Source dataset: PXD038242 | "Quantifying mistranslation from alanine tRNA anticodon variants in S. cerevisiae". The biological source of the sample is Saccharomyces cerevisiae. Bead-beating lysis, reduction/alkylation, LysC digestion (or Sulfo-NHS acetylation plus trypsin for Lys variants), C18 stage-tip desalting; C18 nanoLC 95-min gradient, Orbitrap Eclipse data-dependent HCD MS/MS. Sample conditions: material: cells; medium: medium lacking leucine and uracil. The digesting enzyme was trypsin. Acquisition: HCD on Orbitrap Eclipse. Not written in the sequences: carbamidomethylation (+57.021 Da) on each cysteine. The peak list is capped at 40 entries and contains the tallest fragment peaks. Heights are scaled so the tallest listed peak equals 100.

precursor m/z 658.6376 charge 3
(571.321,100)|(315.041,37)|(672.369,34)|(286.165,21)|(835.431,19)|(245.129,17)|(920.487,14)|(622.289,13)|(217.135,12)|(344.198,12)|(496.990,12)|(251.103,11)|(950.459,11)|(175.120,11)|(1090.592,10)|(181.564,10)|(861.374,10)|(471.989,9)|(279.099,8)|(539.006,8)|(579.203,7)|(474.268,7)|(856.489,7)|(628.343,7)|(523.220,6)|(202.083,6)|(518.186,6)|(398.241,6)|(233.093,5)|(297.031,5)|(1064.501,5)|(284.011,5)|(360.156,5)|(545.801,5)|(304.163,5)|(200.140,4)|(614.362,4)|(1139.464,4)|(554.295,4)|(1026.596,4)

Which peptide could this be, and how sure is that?
YDPFVSNSNDYTPK(ac)ER
Estimated confidence: firm, 99%

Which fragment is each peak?
175.12 y1 +R | 304.16 y2 +E | 474.27 y3 +K(ac) | 571.32 y4 +P | 286.17 y4++ | 672.37 y5 +T | 835.43 y6 +Y | 950.46 y7 +D | 1064.50 y8 +N | 279.10 b2 +YD | 523.22 b4 +PF | 622.29 b5 +V | 1139.46 b10 | 554.30 y4-NH3 | 251.10 a2 | 202.08 internal SN | 217.14 internal PF-CO | 245.13 internal PF | 344.20 internal PFV | 360.16 internal DPF